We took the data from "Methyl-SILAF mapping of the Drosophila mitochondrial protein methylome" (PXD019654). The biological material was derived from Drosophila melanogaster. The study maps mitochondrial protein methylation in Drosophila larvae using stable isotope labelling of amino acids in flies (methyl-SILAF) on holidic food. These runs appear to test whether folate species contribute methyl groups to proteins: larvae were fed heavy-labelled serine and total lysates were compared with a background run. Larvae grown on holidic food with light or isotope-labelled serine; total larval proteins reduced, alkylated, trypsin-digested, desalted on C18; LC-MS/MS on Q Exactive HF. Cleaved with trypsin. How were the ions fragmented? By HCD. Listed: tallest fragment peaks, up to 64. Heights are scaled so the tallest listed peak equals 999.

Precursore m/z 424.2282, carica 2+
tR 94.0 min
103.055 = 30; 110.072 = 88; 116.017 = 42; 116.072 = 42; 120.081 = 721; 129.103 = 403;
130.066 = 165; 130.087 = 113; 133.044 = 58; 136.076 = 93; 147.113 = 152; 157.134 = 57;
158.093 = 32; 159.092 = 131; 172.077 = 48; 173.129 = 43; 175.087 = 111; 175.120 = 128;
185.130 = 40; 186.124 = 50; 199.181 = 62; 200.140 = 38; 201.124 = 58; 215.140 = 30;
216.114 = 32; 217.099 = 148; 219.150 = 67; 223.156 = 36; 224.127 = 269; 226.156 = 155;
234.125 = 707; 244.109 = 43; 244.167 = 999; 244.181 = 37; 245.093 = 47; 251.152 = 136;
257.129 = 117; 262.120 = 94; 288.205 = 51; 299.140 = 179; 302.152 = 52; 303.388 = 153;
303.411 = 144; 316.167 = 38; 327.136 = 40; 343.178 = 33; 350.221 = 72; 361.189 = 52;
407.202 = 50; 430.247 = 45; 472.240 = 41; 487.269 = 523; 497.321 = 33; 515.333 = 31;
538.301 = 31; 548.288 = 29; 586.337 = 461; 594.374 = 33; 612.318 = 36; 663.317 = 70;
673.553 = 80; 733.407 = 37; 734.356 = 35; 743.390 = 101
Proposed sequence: NFVGWPK
Conf.: 0.99
Elemental formula: C42H58N10O9; Matched intensity: 58%; Protein: NAD-dependent protein deacylase Sirt4 (Sirt4, Q8IRR5); Protein's organism: Drosophila melanogaster; Neutral mass: 846.442 Da
Identified fragments: 120.081 imm(F), 129.103 y1-H2O+, 130.087 y1-NH3+, 147.113 y1+, 159.092 imm(W), 226.156 y2-H2O+, 234.125 a2+, 244.109 b2-H2O+, 244.167 y2+, 245.093 b2-NH3+, 262.120 b2+, 343.178 b3-H2O+, 361.189 b3+, 430.247 y3+, 487.269 y4+, 586.337 y5+, 733.407 y6+